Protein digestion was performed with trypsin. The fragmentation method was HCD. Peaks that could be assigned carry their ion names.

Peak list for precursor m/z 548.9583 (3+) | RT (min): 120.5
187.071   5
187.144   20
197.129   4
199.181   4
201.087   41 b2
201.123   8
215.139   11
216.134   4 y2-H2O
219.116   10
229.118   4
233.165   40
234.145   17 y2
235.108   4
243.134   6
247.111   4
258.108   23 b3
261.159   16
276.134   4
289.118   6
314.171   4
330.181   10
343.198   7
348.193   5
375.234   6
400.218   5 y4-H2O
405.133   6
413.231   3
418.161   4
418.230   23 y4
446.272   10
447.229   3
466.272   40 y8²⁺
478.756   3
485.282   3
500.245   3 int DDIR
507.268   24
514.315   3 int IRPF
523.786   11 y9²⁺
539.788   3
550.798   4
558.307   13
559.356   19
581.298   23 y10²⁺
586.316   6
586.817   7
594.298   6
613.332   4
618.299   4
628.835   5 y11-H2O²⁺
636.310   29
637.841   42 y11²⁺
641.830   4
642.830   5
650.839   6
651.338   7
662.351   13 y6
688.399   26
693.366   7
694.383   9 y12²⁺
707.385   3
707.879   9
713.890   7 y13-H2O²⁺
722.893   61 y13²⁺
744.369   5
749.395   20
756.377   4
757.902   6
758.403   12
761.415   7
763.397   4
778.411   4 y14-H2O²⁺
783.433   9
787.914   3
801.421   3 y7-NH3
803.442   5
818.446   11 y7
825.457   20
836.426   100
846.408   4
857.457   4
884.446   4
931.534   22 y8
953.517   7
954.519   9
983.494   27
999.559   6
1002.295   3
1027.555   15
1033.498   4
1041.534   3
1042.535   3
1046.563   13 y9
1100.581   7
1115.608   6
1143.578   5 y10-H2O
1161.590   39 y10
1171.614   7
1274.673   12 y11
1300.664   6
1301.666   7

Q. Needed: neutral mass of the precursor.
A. A neutral mass of 1643.853 Da follows from (m/z − 1.00728) × 3.

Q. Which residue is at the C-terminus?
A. That is lysine (K).

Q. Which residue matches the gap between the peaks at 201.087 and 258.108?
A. They sit 57.021 apart, and that matches glycine (G) (residue mass 57.021).

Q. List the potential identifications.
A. AEGLIDDIRPFPSSK
Probability correct: 99%
Likely interfering peptide: KTIEAFQHELASIR, 3+, precursor 548.30. Ions: 375.234 is y3, 446.272 is y4, 559.356 is y5, 688.399 is y6, 825.457 is y7, 953.517 is y8, 1100.581 is y9, 1171.614 is y10, 1300.664 is y11